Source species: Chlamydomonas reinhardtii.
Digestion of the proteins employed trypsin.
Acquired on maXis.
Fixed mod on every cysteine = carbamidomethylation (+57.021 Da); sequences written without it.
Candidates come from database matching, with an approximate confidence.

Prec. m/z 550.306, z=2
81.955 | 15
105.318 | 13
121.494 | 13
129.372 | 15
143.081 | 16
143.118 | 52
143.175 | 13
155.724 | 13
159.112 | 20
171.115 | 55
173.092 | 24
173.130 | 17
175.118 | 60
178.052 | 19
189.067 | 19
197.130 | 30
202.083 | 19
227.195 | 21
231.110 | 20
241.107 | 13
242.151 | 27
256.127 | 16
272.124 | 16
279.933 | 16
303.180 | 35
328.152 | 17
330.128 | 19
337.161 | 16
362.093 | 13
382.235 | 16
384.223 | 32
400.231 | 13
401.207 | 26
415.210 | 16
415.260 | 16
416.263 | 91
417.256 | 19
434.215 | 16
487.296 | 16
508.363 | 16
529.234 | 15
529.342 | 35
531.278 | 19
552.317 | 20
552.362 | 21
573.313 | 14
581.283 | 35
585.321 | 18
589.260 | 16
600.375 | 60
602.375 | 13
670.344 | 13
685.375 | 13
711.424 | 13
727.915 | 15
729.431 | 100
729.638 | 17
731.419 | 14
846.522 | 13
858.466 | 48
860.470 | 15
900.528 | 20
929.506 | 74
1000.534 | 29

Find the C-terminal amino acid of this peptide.
R, that is, arginine.

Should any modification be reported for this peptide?
No reportable modification.

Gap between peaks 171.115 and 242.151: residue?
The gap is 71.036, which matches alanine (A), residue mass 71.037.

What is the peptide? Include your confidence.
- VAAEEALLGAR (very high, 99%)

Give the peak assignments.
[(175.12, "y1+"), (303.18, "y3+"), (416.26, "y4+"), (529.34, "y5+"), (600.38, "y6+"), (729.43, "y7+"), (858.47, "y8+"), (929.51, "y9+"), (1000.53, "y10+"), (171.12, "b2+"), (242.15, "b3+"), (711.42, "y7-H2O+"), (143.12, "a2+"), (143.08, "int AA"), (272.12, "int AAE"), (330.13, "int AEE")]

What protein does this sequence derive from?
Uncharacterized protein (CHLRE_01g005813v5, A0A2K3E526), residues 208 to 218.

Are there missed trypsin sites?
Missed cleavages: none.

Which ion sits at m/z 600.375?
That's y6+ at m/z 600.375, in other words the last 6 residues (ALLGAR), charge 1+.